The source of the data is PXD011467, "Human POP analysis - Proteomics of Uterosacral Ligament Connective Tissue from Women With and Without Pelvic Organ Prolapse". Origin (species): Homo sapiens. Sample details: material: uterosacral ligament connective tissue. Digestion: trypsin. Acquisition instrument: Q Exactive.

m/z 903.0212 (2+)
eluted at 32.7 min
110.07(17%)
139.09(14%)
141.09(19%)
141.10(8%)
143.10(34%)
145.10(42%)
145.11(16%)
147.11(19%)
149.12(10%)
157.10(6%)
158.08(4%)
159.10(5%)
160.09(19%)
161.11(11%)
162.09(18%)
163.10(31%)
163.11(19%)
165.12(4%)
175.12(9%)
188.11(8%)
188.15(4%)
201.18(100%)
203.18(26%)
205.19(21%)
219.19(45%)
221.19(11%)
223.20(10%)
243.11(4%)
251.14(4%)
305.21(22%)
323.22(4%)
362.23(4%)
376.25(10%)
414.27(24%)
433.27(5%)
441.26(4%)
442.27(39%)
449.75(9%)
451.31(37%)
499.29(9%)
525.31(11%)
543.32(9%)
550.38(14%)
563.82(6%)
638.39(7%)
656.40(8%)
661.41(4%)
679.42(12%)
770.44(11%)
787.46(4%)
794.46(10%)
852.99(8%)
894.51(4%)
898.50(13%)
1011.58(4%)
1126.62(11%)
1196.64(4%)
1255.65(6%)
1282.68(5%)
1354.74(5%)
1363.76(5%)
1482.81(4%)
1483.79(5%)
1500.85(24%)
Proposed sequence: [+304.2054]-HTLNQIDEVK[+304.2054]
Probability correct: 99%
Formula: C65[13C]14H133N21[15N]2O24; Monoisotopic mass: 1804.0304 Da; Share of listed intensity explained: 32%; Cleavages seen: 9 of 9; Protein: Alpha-2-HS-glycoprotein (AHSG, P02765); Species: Homo sapiens; Precursor neutral mass: 1804.028 Da
Annotation: 110.07 = imm. H, 305.21 = intact tag, 414.27 = a1, 442.27 = b1, 449.75 = b5^2+, 451.31 = y1, 525.31 = b2-H2O, 543.32 = b2, 550.38 = y2, 563.82 = b7^2+, 638.39 = b3-H2O, 656.40 = b3, 661.41 = y3-H2O, 679.42 = y3, 770.44 = b4, 794.46 = y4, 894.51 = parent-NH3^2+, 898.50 = b5, 1011.58 = b6, 1126.62 = b7, 1255.65 = b8, 1354.74 = b9, 1363.76 = y9